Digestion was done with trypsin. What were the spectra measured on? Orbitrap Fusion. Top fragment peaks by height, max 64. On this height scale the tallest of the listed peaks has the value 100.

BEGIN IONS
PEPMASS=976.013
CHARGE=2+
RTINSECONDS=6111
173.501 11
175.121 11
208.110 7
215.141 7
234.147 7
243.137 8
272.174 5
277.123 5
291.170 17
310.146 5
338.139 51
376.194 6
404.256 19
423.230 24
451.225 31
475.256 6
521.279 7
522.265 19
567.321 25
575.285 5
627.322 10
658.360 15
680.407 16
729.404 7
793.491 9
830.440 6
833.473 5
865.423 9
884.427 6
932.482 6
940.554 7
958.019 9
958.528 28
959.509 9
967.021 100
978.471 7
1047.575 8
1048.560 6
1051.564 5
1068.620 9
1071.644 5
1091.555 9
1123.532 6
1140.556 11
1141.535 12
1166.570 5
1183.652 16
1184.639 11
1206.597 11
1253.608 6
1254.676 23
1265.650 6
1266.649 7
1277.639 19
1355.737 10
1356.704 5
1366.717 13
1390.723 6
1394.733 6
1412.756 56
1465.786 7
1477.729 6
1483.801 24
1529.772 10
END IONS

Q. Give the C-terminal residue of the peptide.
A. K, that is, lysine.

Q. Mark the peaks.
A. 234.147 y2 +SK, 291.170 y3 +G, 404.256 y4 +L, 567.321 y5 +Y, 680.407 y6 +L, 793.491 y7 +I, 940.554 y8 +F, 1068.620 y9 +Q, 1183.652 y10 +D, 1254.676 y11 +A, 1355.737 y12 +T, 1412.756 y13 +G, 1483.801 y14 +A, 1465.786 y14-H2O, 208.110 b2-H2O, 338.139 b3-NH3, 451.225 b4-NH3, 521.279 b5-H2O, 522.265 b5-NH3, 865.423 b9-H2O, 1140.556 b11-H2O, 1141.535 b11-NH3, 1366.717 b13-H2O, 1529.772 b14-H2O, 967.021 precursor-H2O(2+), 215.141 int EL-CO, 243.137 int EL

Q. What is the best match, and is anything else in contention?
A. QPELAGTADQFILYLGSK [high]

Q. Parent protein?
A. Laminin subunit alpha-4 (A0A8D0VTD4), residues 865 to 882 (not unique: other genes encoding it, 4).

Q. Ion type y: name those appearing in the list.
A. y2, y3, y4, y5, y6, y7, y8, y9, y10, y11, y12, y13 and y14.

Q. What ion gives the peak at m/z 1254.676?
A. The ion y11 accounts for m/z 1254.676: the last 11 residues (ADQFILYLGSK), charge 1+.

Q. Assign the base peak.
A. The signal at m/z 967.021 corresponds to precursor-H2O(2+), namely the whole peptide after loss of water.